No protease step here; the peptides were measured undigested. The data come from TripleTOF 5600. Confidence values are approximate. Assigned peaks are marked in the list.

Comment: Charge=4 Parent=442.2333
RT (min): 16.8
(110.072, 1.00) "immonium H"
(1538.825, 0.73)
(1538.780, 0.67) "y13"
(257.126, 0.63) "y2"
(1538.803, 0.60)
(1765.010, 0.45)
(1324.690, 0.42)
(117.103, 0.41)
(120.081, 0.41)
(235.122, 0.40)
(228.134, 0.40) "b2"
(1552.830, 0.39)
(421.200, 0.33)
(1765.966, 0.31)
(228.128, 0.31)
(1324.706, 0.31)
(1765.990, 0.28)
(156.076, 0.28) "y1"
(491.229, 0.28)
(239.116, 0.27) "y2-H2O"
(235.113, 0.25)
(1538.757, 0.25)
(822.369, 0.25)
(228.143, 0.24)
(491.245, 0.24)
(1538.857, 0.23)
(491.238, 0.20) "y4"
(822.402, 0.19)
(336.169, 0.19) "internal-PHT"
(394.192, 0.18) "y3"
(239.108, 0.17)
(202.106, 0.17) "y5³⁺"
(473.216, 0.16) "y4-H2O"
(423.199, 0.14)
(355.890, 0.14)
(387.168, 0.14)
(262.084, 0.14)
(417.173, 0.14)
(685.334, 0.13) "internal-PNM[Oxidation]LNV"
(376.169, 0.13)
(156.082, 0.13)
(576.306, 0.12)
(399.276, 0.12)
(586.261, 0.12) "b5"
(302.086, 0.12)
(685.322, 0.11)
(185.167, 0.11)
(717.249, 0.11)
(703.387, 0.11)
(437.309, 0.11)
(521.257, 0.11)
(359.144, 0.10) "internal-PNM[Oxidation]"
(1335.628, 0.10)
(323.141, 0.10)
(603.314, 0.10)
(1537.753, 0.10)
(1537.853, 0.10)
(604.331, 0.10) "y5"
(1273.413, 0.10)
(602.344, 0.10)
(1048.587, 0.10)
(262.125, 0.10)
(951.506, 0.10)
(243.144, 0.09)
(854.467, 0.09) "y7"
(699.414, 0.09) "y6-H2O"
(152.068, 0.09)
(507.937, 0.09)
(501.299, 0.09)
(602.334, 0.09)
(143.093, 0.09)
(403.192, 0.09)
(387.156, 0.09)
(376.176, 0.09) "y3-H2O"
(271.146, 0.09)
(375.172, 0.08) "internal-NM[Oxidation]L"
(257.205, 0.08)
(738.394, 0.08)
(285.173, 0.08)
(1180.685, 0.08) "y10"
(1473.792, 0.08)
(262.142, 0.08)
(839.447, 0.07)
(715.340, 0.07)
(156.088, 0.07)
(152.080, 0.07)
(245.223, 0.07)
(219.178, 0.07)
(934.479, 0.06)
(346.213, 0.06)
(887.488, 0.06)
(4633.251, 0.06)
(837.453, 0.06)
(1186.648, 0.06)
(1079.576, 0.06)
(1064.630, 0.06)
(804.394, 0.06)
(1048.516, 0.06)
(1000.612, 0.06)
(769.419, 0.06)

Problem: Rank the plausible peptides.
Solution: VQPNM[Oxidation]LNVHLLPHTH (99%)